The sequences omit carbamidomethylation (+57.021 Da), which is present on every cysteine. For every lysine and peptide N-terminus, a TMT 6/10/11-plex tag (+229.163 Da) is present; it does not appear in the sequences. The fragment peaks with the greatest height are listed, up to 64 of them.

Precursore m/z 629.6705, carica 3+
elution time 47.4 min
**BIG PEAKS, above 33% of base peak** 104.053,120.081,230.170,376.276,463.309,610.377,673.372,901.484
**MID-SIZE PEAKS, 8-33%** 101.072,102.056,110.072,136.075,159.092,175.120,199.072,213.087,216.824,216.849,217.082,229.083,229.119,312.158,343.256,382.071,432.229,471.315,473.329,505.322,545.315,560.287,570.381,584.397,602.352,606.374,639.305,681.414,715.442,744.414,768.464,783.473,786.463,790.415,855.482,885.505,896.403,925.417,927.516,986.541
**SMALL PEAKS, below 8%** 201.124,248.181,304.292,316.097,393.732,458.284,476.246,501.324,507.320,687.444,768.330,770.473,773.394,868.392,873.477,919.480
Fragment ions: 376.276 y1, 120.081 immonium F, 901.484 b6, 610.377 y3, 463.309 y2, 673.372 b4, 230.170 tag ion, 104.053 immonium M, 560.287 b3, 432.229 b2, 786.463 b5, 681.414 y4, 101.072 immonium Q, 855.482 y6, 229.119 int LD, 201.124 int LD-CO
Putative peptide: SDQLLDMSSAFSK, almost certain
Modified residues: only the fixed ones | Calculated monoisotopic mass: 1885.9861 Da | Error: +1.9 ppm | Explained intensity: 50% | Bonds covered: 10 of 12 | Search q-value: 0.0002 | From protein: Vesicle-associated membrane protein 5 (Vamp5, Q9Z2J5) | Taxon: Rattus norvegicus | Measured neutral mass: 1885.990 Da | Order taken from the database: S1-D2

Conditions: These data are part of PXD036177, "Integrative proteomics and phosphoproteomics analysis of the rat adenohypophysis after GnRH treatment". Species of origin: Rattus norvegicus. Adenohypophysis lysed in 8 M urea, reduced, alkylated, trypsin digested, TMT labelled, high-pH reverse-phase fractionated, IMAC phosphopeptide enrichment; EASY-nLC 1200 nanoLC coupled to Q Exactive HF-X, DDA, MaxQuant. Experimental condition: material: adenohypophysis; multiplexed conditions: negative control and GnRH (gonadorelin) treated. Peptides were produced with trypsin as the protease. Method used for fragmentation: HCD.